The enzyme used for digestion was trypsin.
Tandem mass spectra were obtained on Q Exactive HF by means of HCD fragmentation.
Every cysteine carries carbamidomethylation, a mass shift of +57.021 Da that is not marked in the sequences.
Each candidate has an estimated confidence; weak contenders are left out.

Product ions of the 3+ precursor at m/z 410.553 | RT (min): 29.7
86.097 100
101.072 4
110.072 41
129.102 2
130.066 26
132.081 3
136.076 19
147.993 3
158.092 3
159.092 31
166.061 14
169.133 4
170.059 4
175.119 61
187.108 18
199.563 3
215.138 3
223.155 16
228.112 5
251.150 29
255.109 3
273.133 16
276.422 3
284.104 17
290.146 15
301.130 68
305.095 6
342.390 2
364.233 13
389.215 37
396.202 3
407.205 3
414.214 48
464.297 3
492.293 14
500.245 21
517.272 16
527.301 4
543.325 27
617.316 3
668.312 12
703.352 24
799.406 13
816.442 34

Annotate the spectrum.
86.097 imm. L/I | 101.072 imm. Q | 110.072 imm. H | 136.076 imm. Y | 158.092 y1-NH3 | 159.092 imm. W | 175.119 y1 | 223.155 internal-HL-CO | 251.150 internal-HL | 273.133 internal-YH-CO | 290.146 y2 | 301.130 internal-YH | 389.215 y3 | 396.202 b3-H2O | 414.214 b3 | 500.245 y4-NH3 | 517.272 y4 | 527.301 b4 | 703.352 y5 | 799.406 y6-NH3 | 816.442 y6

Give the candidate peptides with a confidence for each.
IYHLWQVDR
Reliability: very high

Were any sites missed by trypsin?
No, none.